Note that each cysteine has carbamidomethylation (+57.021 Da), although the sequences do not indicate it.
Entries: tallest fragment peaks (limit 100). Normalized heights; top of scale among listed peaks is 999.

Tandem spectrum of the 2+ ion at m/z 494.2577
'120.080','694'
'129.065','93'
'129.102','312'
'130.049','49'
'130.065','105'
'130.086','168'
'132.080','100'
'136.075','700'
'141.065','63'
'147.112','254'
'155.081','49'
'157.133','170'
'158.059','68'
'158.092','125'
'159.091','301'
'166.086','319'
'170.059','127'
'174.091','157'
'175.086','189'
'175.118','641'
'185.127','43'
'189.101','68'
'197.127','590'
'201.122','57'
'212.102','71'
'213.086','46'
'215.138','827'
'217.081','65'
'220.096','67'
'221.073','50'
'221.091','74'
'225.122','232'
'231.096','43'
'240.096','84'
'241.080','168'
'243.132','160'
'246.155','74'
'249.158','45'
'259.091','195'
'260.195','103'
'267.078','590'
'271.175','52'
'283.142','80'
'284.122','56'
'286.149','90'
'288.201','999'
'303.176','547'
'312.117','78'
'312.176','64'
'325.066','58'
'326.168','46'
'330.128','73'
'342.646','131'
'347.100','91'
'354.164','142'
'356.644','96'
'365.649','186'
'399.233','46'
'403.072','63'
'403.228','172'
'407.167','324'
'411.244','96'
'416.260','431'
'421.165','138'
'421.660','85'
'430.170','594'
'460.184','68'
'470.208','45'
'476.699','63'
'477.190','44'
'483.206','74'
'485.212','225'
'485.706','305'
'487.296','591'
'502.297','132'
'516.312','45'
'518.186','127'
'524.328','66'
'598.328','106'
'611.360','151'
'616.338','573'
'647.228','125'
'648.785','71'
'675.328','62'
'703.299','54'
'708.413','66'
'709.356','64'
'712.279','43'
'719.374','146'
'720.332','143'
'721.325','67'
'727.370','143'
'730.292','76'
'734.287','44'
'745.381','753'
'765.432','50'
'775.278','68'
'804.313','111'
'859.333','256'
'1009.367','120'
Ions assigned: {"a2": 215.138, "y7": 745.381, "y1": 175.118, "y5": 487.296, "y6": 616.338, "y3": 303.176, "y4": 416.260, "b2-H2O": 225.122, "b2": 243.132, "y7-H2O": 727.370, "b3-H2O": 354.164, "y1-NH3": 158.092, "y6-H2O": 598.328, "y3-NH3": 286.149, "int EEA-H2O": 312.117, "b4-H2O": 483.206, "y2": 246.155, "int EEA": 330.128, "y4-NH3": 399.233}
Suggested sequence: ELEEALGAR (high, 99%)
Chemical formula: C41H70N12O16
Theoretical neutral mass: 986.5033 Da
Error: -2.5 ppm
Share of listed intensity explained: 31%
Backbone bonds with an ion: 7 of 8
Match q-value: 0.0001
Species: Mus musculus
Neutral mass: 986.501 Da
Order taken from the database: E1-L2

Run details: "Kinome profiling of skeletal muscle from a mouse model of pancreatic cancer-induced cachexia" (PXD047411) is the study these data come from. The origin of the sample is Mus musculus. Conditions of this sample: strain: C57BL/6J; material: quadriceps muscle; extract: multiplexed kinase inhibitor bead enrichment. The proteins had been digested by trypsin. Tandem mass spectra were obtained on Q Exactive HF by means of HCD fragmentation.